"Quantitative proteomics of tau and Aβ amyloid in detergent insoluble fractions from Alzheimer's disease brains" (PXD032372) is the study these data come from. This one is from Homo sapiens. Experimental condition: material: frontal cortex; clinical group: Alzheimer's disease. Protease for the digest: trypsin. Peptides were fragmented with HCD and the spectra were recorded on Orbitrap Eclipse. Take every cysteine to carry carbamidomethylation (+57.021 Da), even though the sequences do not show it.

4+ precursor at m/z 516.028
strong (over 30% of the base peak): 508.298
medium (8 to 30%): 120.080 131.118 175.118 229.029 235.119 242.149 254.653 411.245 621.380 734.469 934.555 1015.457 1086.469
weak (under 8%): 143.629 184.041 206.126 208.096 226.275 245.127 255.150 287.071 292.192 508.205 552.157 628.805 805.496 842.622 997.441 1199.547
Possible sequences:
1) LQDEFHPFIEALLPHVR (99%)
Mods: none; Chemical formula: C97H145N25O25; Intensity explained: 67%; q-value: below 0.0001; Source protein: Isoform 5 of Nuclear factor 1 X-type (NFIX, Q14938-5); Organism: Homo sapiens; Precursor neutral mass: 2060.083 Da; Order taken from the database: L1-Q2, D3-I9, H15-V16
Labelled peaks:
m/z 175.118: y1+
m/z 411.245: y3+
m/z 206.126: y3++
m/z 508.298: y4+
m/z 254.653: y4++
m/z 621.380: y5+
m/z 734.469: y6+
m/z 805.496: y7+
m/z 934.555: y8+
m/z 242.149: b2+
m/z 628.805: b10++
m/z 997.441: b8-NH3+
m/z 235.119: internal HP
m/z 245.127: internal PF
m/z 120.080: F immonium